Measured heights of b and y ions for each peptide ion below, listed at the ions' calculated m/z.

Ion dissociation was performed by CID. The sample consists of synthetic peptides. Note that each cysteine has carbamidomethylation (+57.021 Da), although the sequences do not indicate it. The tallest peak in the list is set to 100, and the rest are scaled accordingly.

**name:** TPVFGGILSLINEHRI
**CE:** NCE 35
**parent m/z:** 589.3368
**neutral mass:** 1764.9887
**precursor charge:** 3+
        mass    Intensity          ion
--------------------------------------
     199.108            6           b2
     213.135            1         y3²⁺
     288.203            3           y2
     298.176            9           b3
     334.677            2         y5²⁺
     391.219            4         y6²⁺
     425.262            7           y3
     445.245            8           b4
     447.761            1         y7²⁺
     491.277            6         y8²⁺
     502.266            4           b5
     547.819            6         y9²⁺
     554.305            7           y4
     559.287            3           b6
     604.362            4        y10²⁺
     632.872            9        y11²⁺
     661.383           71        y12²⁺
     668.347           16           y5
     672.372            5           b7
     734.917          100        y13²⁺
     739.904            4        b14²⁺
     781.432            7           y6
     784.451           70        y14²⁺
     785.456           24           b8
     817.954           10        b15²⁺
     832.978            8        y15²⁺
     872.488            1           b9
     894.516            2           y7
     981.548            2           y8
     985.572            4          b10
    1094.632            1           y9
    1098.656            1          b11
    1341.741            1          b13

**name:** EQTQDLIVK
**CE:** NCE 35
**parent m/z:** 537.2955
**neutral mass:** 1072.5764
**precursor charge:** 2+
        mass    Intensity          ion
--------------------------------------
     147.113            1           y1
     246.181           76           y2
     258.108           10           b2
     294.192            2         y5²⁺
     358.221            5         y6²⁺
     359.156           51           b3
     359.265           51           y3
     408.745           49         y7²⁺
     472.349           29           y4
     487.215            4           b4
     587.376          100           y5
     602.242            4           b5
     715.326           47           b6
     715.435           47           y6
     816.483           75           y7
     828.410            4           b7
     927.478            7           b8
     944.541            1           y8

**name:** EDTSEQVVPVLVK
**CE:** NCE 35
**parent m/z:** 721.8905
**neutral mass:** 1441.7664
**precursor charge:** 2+
        mass    Intensity          ion
--------------------------------------
     245.077            1           b2
     246.181            2           y2
     346.124            2           b3
     359.265            7           y3
     377.265            1         y7²⁺
     433.157            1           b4
     441.295            1         y8²⁺
     458.334            1           y4
     505.816            1         y9²⁺
     549.332            1        y10²⁺
     555.386          100           y5
     562.199            6           b5
     599.856            5        y11²⁺
     654.455           57           y6
     657.369            1        y12²⁺
     690.258            7           b6
     753.523           32           y7
     789.326           19           b7
     881.582           33           y8
     888.395           38           b8
     985.447            1           b9
    1010.624            9           y9
    1084.516            6          b10
    1097.656            6          y10
    1197.600            5          b11
    1198.704            4          y11
    1296.668            7          b12
    1313.731            1          y12

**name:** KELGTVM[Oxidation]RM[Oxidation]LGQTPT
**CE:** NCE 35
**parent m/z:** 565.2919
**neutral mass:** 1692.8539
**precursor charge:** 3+
        mass    Intensity          ion
--------------------------------------
     186.118            1         b3²⁺
     217.118           11           y2
     258.145            1           b2
     265.153            1         b5²⁺
     318.166            4           y3
     371.229            1           b3
     388.205            1         b7²⁺
     428.250            1           b4
     446.225            1           y4
     460.237            1         y8²⁺
     466.255            1         b8²⁺
     503.246            1           y5
     529.298            1           b5
     533.755            1         y9²⁺
     539.773            2         b9²⁺
     596.315            4        b10²⁺
     616.330            1           y6
     624.826            2        b11²⁺
     628.366            1           b6
     633.813            1        y11²⁺
     662.323            1        y12²⁺
     688.855           21        b12²⁺
     718.865            1        y13²⁺
     739.379          100        b13²⁺
     763.365            1           y7
     775.402            1           b7
     783.387            1        y14²⁺
     787.905            1        b14²⁺
     919.467            1           y8
     931.503            1           b8
    1066.502            1           y9
    1191.622            1          b10
    1248.644            1          b11

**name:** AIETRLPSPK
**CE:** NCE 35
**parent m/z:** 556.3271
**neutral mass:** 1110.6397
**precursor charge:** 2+
        mass    Intensity          ion
--------------------------------------
     185.128           12           b2
     244.166           39           y2
     271.171            1         y5²⁺
     286.164            1         b5²⁺
     314.171            3           b3
     331.198            7           y3
     349.221            1         y6²⁺
     391.232           12         b7²⁺
     399.745           55         y7²⁺
     415.219            2           b4
     428.250           20           y4
     434.748            1         b8²⁺
     464.267           43         y8²⁺
     483.274            2         b9²⁺
     520.809           30         y9²⁺
     541.334           28           y5
     571.320           20           b5
     684.404           54           b6
     697.436            8           y6
     781.457           16           b7
     798.483           38           y7
     868.489          100           b8
     927.526           72           y8
     965.541            5           b9
    1040.610            1           y9

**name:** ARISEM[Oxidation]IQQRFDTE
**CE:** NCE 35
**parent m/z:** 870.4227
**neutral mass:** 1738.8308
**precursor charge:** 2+
        mass    Intensity          ion
--------------------------------------
     249.108            1           y2
     341.230            1           b3
     364.135            1           y3
     409.215            1         b7²⁺
     428.262            1           b4
     462.215            1         y7²⁺
     511.203            1           y4
     518.757            1         y8²⁺
     537.274            1         b9²⁺
     557.304            8           b5
     592.274            1         y9²⁺
     615.325            5        b10²⁺
     656.796            2        y10²⁺
     667.305            2           y5
     688.859            1        b11²⁺
     700.312            1        y11²⁺
     704.340            1           b6
     746.372          100        b12²⁺
     756.854            2        y12²⁺
     795.363            6           y6
     796.896            5        b13²⁺
     817.424            4           b7
     923.422            2           y7
     945.482            3           b8
    1036.506            2           y8
    1073.541            2           b9
    1183.541            5           y9
    1229.642            1          b10
    1312.584            1          y10
    1376.710            1          b11
    1399.616            1          y11
    1512.700            1          y12
    1592.785            1          b13

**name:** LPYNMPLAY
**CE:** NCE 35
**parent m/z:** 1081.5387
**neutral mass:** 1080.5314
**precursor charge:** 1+
        mass    Intensity          ion
--------------------------------------
     366.202            1           y3
     374.207            3           b3
     463.255           42           y4
     488.250           14           b4
     594.296           16           y5
     619.291           98           b5
     708.339            5           y6
     716.344           11           b6
     829.428           31           b7
     871.402            4           y7
     900.465          100           b8
     968.455           18           y8

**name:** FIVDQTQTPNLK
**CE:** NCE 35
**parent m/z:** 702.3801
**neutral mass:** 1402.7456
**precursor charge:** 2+
        mass    Intensity          ion
--------------------------------------
     260.197            4           y2
     261.160           26           b2
     360.228           11           b3
     374.240            3           y3
     401.227            1         y7²⁺
     465.256            2         y8²⁺
     471.293           98           y4
     475.255           12           b4
     522.770            1         y9²⁺
     572.304          100        y10²⁺
     572.340          100           y5
     603.314           14           b5
     628.846            2        y11²⁺
     700.399            1           y6
     704.361            1           b6
     801.446           41           y7
     832.420           26           b7
     929.505           22           y8
     933.468           42           b8
    1030.520            1           b9
    1044.532           67           y9
    1143.600           58          y10
    1144.563           26          b10
    1256.684            1          y11
    1257.647           13          b11

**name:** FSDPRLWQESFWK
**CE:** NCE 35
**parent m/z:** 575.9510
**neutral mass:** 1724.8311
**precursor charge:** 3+
        mass    Intensity          ion
--------------------------------------
     167.100            1         y2²⁺
     235.108            4           b2
     240.634            1         y3²⁺
     284.150            1         y4²⁺
     302.148            1         b5²⁺
     333.192            2           y2
     348.671            1         y5²⁺
     350.135           16           b3
     412.701            1         y6²⁺
     447.187            1           b4
     451.730            1         b7²⁺
     480.261            2           y3
     505.740            1         y7²⁺
     515.759            2         b8²⁺
     562.282            1         y8²⁺
     567.293            7           y4
     580.280            1         b9²⁺
     603.289            1           b5
     623.796            1        b10²⁺
     640.333            1         y9²⁺
     688.859          100        y10²⁺
     696.335            3           y5
     697.330            2        b11²⁺
     716.373            1           b6
     746.373           30        y11²⁺
     789.889           22        y12²⁺
     790.370           22        b12²⁺
     824.394            2           y6
     902.452            1           b7
    1010.473            1           y7
    1030.510            1           b8
    1123.557            1           y8
    1159.553            1           b9
    1246.585            1          b10
    1376.711            1          y10
    1393.654            1          b11